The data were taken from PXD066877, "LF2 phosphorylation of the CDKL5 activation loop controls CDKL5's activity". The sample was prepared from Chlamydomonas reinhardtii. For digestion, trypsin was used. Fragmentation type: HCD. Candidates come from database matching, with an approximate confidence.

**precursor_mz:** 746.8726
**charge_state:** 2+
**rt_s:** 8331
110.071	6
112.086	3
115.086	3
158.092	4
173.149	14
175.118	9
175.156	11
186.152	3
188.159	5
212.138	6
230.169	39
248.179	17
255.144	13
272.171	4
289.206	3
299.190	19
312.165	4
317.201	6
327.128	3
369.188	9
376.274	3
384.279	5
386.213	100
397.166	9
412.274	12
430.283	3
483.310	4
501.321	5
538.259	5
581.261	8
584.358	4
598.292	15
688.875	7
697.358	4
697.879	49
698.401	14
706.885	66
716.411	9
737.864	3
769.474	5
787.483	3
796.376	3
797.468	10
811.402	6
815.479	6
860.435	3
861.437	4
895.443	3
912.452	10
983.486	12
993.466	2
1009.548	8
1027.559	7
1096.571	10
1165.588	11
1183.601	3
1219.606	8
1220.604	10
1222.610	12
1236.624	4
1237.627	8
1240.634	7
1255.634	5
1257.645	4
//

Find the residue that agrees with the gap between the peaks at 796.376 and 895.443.
Gap: 99.067 | Match: valine (V) | Residue mass: 99.068

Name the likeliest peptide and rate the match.
[+229.1629]-S[+79.9663]LATNVPDGGPR
Confidence: 0.99
Also possible: n/a

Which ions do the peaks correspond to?
- 112.086: immonium R-NH3
- 158.092: y(1)-NH3
- 175.118: y(1)
- 230.169: cleaved tag
- 255.144: y(2)-NH3
- 272.171: y(2)
- 312.165: y(3)-NH3
- 327.128: internal-PDGG
- 369.188: y(4)-NH3
- 386.213: y(4)
- 397.166: b(1)
- 412.274: b(2)-H3PO4
- 483.310: b(3)-H3PO4
- 581.261: y(6)-NH3
- 584.358: b(4)-H3PO4
- 598.292: y(6)
- 697.358: y(7)
- 697.879: parent-H3PO4++
- 698.401: b(5)-H3PO4
- 737.864: parent-H2O++
- 796.376: b(5)
- 797.468: b(6)-H3PO4
- 811.402: y(8)
- 895.443: b(6)
- 912.452: y(9)
- 983.486: y(10)
- 1009.548: b(8)-H3PO4
- 1096.571: y(11)

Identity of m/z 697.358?
m/z 697.358 is labelled y(7), which refers to the last 7 residues (VPDGGPR), charge 1+.

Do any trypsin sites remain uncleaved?
No site was missed.

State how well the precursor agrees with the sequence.
Since the calculated m/z is 746.8716, the error works out to +1.4 ppm.

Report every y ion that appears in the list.
y1, y2, y4, y6, y7, y8, y9, y10 and y11.